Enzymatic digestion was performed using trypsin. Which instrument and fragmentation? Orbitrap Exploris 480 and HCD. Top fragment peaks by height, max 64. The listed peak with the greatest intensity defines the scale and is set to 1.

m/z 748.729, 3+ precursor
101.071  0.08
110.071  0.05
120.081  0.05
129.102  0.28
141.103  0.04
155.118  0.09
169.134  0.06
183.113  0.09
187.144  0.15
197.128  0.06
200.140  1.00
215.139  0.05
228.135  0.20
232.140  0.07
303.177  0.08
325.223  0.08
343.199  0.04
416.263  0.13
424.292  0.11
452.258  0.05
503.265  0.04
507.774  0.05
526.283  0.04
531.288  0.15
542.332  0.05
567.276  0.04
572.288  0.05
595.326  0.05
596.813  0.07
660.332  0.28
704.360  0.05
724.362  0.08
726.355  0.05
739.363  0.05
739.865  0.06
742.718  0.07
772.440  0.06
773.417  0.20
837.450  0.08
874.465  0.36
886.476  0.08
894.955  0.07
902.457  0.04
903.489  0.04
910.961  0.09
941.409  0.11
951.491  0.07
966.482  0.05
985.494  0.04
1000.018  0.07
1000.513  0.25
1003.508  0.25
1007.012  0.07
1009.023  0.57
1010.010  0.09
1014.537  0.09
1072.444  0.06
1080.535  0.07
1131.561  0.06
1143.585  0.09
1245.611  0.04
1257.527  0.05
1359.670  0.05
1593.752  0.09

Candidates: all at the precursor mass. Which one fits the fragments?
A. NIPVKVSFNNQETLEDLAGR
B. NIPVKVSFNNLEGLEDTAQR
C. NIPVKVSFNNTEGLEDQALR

The peptide is NIPVKVSFNNQETLEDLAGR (A).

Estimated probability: 99%
Fragment annotation:
232.140 → y2
303.177 → y3
416.263 → y4
531.288 → y5
660.332 → y6
773.417 → y7
874.465 → y8
1003.508 → y9
1131.561 → y10
1245.611 → y11
1593.752 → y14
910.961 → y16^2
1009.023 → y18^2
228.135 → b2
1007.012 → b18^2
985.494 → y9-18
951.491 → y17-18^2
1000.018 → y18-18^2
1000.513 → y18-17^2
200.140 → a2
742.718 → precursor-18^3
169.134 → internal PV-28
187.144 → internal TL-28
197.128 → internal PV
215.139 → internal TL
325.223 → internal PVK
424.292 → internal PVKV
101.071 → immonium Q
120.081 → immonium F